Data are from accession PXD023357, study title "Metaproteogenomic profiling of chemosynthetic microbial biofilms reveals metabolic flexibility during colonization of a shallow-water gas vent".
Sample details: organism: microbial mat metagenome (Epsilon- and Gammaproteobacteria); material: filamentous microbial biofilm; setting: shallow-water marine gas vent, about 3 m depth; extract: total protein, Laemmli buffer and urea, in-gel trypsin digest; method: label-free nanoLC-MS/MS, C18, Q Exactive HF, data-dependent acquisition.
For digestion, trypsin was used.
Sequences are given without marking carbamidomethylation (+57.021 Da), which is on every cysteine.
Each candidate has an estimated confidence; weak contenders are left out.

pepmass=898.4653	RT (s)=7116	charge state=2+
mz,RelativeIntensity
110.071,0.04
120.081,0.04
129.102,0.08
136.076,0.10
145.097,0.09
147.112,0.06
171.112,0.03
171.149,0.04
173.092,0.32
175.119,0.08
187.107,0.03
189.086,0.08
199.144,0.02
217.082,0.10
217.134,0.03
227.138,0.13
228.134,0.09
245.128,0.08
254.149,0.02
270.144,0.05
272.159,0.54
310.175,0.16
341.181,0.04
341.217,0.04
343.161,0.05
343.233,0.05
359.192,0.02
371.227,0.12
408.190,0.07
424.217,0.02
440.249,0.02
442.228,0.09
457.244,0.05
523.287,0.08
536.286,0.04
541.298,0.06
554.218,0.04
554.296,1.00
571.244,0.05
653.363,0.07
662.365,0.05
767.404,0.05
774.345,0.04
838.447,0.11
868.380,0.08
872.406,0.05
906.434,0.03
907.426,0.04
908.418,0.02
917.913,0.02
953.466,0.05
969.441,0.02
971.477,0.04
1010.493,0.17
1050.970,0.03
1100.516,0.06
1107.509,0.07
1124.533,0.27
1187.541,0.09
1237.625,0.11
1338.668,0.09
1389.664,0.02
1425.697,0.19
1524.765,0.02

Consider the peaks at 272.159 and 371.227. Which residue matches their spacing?
gap=99.068; residue=valine (V); residue mass=99.068

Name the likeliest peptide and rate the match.
TAVVSTINGDANVPFYK
Conf.: 0.99

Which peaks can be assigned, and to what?
554.296 -> y4 | 272.159 -> b3 | 173.092 -> b2 | 1124.533 -> y10 | 1425.697 -> y13 | 1010.493 -> y9 | 310.175 -> y2 | 371.227 -> b4 | 1237.625 -> y11 | 838.447 -> y7 | 136.076 -> imm(Y) | 228.134 -> int IN | 145.097 -> a2 | 1338.668 -> y12 | 245.128 -> int PF | 189.086 -> int ST | 129.102 -> y1-H2O | 1107.509 -> y10-NH3 | 408.190 -> int PFY | 653.363 -> y5 | 147.112 -> y1 | 541.298 -> b6-H2O | 953.466 -> y8 | 457.244 -> y3 | 343.233 -> a4 | 767.404 -> y6 | 536.286 -> y4-H2O | 171.149 -> int VV-CO | 120.081 -> imm(F) | 187.107 -> int VS | 171.112 -> int AV | 217.134 -> int PF-CO | 440.249 -> b5-H2O | 1524.765 -> y14 | 199.144 -> int VV | 254.149 -> b3-H2O

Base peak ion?
The peak at m/z 554.296 is assigned to y4, which represents the last 4 residues (PFYK), charge 1+.